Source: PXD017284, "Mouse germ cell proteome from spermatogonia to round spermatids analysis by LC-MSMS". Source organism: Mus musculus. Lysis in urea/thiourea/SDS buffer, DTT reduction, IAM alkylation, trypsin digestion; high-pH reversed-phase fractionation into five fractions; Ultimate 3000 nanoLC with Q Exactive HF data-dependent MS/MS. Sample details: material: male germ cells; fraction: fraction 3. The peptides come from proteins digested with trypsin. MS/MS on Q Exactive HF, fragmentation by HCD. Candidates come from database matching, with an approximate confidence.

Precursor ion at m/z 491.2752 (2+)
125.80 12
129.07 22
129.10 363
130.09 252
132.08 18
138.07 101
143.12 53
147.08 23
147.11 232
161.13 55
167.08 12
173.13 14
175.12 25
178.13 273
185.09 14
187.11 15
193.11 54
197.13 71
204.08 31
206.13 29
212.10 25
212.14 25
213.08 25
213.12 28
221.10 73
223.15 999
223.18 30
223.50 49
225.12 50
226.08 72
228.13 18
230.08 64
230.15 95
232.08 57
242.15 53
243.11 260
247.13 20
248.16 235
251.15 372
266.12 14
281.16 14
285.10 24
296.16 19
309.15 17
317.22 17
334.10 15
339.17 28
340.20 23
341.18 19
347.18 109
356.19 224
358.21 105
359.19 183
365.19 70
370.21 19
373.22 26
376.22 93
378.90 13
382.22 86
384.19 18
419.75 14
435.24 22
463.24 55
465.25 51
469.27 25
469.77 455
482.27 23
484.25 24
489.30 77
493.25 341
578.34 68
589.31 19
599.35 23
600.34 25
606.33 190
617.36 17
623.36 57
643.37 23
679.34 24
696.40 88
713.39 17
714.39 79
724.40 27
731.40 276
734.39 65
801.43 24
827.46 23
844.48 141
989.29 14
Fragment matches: 129.10: y1-H2O, 130.09: y1-NH3, 147.11: y1, 223.15: a2, 228.13: internal IN, 230.15: y2-H2O, 242.15: internal QL, 243.11: internal NQ, 247.13: b4(2+), 248.16: y2, 251.15: b2, 347.18: b3-H2O, 356.19: internal INQ, 358.21: y3-H2O, 359.19: y3-NH3, 365.19: b3, 370.21: internal QLQ, 376.22: y3, 465.25: a4, 469.27: internal INQL, 482.27: precursor-H2O(2+), 484.25: internal NQLQ, 489.30: y4, 493.25: b4, 578.34: a5, 589.31: b5-NH3, 599.35: y5-H2O, 600.34: y5-NH3, 606.33: b5, 617.36: y5, 713.39: y6-H2O, 731.40: y6, 734.39: b6, 827.46: y7-NH3, 844.48: y7
Peptide matches:
1. HINQLQTK - high
PTMs: none
Elemental formula: C42H72N14O13
Monoisotopic mass: 980.5403 Da
Precursor error: -4.6 ppm
Backbone bonds with an ion: 7 of 7
Source protein: Spindle assembly abnormal protein 6 homolog (Sass6, Q80UK7)
Organism: Mus musculus
Precursor neutral mass: 980.536 Da
Order taken from the database: none